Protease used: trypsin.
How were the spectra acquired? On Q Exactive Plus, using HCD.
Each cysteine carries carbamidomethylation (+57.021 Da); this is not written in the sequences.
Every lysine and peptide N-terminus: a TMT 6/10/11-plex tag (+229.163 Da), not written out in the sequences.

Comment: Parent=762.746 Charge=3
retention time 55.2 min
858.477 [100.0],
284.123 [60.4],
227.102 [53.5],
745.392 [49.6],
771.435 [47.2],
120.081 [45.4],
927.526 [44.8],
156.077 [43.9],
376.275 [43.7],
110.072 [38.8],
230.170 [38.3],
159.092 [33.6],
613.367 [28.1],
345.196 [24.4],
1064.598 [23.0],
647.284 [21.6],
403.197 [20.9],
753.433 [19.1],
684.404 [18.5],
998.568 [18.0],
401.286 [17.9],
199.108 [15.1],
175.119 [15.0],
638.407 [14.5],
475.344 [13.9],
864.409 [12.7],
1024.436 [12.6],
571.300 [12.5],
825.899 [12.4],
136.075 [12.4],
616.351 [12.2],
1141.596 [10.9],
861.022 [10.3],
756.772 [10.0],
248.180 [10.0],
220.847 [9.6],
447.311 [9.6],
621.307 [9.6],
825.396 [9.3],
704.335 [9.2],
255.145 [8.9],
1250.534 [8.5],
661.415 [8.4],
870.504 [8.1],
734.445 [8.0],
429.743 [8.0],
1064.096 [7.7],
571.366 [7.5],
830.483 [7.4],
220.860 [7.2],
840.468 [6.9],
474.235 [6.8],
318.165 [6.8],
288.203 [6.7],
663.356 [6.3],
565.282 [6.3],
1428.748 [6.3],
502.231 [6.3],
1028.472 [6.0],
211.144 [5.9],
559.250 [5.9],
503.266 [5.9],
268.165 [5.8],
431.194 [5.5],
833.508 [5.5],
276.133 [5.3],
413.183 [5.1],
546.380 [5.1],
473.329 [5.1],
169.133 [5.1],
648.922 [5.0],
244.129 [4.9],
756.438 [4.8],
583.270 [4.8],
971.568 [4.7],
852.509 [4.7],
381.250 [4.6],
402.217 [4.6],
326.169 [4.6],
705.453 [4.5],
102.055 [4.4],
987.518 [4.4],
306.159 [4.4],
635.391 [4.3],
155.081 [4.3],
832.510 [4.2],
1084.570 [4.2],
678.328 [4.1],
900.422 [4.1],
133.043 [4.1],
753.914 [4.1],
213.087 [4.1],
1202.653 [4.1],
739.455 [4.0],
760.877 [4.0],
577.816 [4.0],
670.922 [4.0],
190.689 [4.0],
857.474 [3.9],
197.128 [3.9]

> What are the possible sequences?
1. N(+0.98)SALELPEGFAGVSAPDILR - 99%

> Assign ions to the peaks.
175.119 -> y1+, 288.203 -> y2+, 401.286 -> y3+, 613.367 -> y5+, 684.404 -> y6+, 771.435 -> y7+, 870.504 -> y8+, 927.526 -> y9+, 998.568 -> y10+, 1202.653 -> y12+, 1428.748 -> y14+, 345.196 -> b1+, 503.266 -> b3+, 616.351 -> b4+, 745.392 -> b5+, 858.477 -> b6+, 1084.570 -> b8+, 1141.596 -> b9+, 840.468 -> b6-H2O+, 830.483 -> a6+, 244.129 -> int(GVS), 276.133 -> int(GFA), 284.123 -> int(PEG), 326.169 -> int(PDI), 431.194 -> int(PEGF), 502.231 -> int(PEGFA), 559.250 -> int(PEGFAG), 102.055 -> imm E, 120.081 -> imm F, 230.170 -> cleaved tag